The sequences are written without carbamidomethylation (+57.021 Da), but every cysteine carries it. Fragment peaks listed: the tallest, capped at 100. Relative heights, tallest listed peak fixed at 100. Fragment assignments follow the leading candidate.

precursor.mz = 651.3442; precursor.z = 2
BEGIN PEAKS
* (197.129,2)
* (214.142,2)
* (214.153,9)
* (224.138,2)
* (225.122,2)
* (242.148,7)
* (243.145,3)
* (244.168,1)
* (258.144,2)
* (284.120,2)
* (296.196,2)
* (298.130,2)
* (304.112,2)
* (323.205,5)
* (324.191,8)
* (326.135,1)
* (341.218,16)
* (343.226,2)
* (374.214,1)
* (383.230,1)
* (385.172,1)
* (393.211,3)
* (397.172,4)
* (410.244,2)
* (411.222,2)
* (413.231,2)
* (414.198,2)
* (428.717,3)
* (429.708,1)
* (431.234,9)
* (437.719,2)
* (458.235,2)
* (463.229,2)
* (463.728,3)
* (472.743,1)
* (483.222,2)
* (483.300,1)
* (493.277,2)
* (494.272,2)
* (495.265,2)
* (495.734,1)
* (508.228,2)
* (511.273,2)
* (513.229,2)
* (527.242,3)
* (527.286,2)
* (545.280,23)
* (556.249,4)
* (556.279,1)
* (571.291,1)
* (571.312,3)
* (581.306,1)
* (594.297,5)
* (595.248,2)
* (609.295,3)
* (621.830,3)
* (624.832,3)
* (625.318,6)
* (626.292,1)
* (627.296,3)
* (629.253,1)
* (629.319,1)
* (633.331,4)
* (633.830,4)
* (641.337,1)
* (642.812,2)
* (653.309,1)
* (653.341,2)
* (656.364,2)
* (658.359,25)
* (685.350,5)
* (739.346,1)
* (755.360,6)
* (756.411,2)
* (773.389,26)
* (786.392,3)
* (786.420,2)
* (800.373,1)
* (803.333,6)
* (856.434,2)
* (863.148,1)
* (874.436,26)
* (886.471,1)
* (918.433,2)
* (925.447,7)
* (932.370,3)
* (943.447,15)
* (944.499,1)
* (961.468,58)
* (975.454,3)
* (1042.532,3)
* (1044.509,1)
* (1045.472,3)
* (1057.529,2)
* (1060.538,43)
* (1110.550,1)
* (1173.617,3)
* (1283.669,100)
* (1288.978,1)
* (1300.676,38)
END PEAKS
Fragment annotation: 374.214 -> y3 | 431.234 -> y4 | 545.280 -> y5 | 658.359 -> y6 | 773.389 -> y7 | 874.436 -> y8 | 437.719 -> y8 2+ | 961.468 -> y9 | 1060.538 -> y10 | 1173.617 -> y11 | 242.148 -> b2 | 341.218 -> b3 | 641.337 -> y6-NH3 | 856.434 -> y8-H2O | 428.717 -> y8-H2O 2+ | 943.447 -> y9-H2O | 1042.532 -> y10-H2O | 224.138 -> b2-H2O | 225.122 -> b2-NH3 | 323.205 -> b3-H2O | 324.191 -> b3-NH3 | 410.244 -> b4-H2O | 411.222 -> b4-NH3 | 627.296 -> b6-NH3 | 1110.550 -> b11-NH3 | 214.153 -> a2 | 304.112 -> int(STD)
Candidate: QLVSTDLNGQAR 99%
PTMs: none | Formula: C53H92N18O20 | Calculated monoisotopic mass: 1300.6735 Da | Mass error: +0.2 ppm | Intensity explained: 50% | Backbone bonds with an ion: 9 of 11 | Protein match: TolB protein (CCNA_00115, A0A0H3C2S9) | Species: Caulobacter vibrioides | Residues the ladder does not order: Q10-R12

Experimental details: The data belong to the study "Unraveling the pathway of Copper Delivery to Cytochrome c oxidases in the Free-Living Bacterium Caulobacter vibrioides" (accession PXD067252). The sample was obtained from Caulobacter vibrioides NA1000. Sample conditions: strain: NA1000; material: whole cells. Protease for the digest: trypsin. MS/MS acquired on timsTOF Pro.